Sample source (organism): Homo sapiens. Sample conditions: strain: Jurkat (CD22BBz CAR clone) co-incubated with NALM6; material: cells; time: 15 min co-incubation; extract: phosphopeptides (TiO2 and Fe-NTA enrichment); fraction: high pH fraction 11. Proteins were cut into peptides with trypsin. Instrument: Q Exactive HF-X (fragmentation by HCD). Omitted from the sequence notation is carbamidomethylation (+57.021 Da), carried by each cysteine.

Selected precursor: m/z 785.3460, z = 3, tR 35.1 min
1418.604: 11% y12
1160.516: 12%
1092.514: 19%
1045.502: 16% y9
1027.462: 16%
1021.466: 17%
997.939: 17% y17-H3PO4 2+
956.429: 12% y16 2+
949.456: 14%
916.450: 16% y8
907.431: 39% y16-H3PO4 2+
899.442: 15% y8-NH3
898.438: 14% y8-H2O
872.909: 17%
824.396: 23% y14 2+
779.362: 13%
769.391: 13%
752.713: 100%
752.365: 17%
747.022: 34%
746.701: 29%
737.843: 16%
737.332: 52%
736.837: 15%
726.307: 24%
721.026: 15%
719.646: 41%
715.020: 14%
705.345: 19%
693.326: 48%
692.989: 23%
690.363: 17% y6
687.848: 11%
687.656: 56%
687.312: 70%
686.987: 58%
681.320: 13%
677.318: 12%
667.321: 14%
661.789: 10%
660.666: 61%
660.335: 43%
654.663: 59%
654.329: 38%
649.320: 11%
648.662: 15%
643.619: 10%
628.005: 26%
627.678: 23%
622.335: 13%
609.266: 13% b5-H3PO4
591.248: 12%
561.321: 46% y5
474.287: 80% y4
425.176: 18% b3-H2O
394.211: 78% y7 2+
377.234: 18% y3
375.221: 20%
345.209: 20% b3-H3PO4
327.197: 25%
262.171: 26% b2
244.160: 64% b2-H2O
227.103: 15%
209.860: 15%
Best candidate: EK[Label:2H(4)]T[Phospho]PS[Phospho]PK[Label:2H(4)]EEDEEPESPPEK[Label:2H(4)]
Confidence in the match: 99%
Chemical formula: C92H134[2H]12N22O45P2 | Calculated monoisotopic mass: 2353.0041 Da | Precursor mass error: +5.1 ppm | Share of listed intensity explained: 31% | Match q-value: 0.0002 | Source protein: Nuclear ubiquitous casein and cyclin-dependent kinase substrate 1 (NUCKS1, Q9H1E3) | Protein's organism: Homo sapiens